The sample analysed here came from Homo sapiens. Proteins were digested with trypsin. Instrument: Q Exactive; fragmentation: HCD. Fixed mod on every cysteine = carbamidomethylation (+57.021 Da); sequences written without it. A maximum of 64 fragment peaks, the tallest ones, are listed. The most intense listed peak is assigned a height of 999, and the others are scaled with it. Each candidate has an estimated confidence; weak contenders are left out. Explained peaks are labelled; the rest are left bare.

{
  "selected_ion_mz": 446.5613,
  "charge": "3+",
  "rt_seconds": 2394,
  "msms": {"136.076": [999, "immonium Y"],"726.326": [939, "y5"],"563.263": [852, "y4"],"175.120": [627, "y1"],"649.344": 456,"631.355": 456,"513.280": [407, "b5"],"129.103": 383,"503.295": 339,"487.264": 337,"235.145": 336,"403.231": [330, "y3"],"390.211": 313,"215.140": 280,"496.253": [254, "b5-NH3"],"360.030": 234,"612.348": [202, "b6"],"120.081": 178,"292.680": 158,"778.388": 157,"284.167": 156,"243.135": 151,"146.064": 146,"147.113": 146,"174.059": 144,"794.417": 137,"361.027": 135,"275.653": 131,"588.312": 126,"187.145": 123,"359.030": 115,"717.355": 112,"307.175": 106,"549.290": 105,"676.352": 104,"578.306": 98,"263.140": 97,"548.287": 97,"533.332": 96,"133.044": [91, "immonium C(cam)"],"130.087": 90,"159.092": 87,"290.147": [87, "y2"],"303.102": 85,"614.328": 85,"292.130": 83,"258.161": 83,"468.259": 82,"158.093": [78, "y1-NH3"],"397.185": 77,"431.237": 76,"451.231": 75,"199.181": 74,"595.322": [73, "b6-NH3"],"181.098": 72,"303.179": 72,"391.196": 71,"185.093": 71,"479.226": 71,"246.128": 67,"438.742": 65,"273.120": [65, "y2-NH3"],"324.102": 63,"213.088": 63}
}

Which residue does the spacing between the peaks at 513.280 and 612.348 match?
A gap of 99.068 fits valine (V), residue mass 99.068.

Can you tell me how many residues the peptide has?
Length: 11 residues.

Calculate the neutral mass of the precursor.
1336.662 Da, i.e. (m/z − 1.00728) × 3.

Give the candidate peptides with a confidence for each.
* VKGNNVYCLDR [0.99]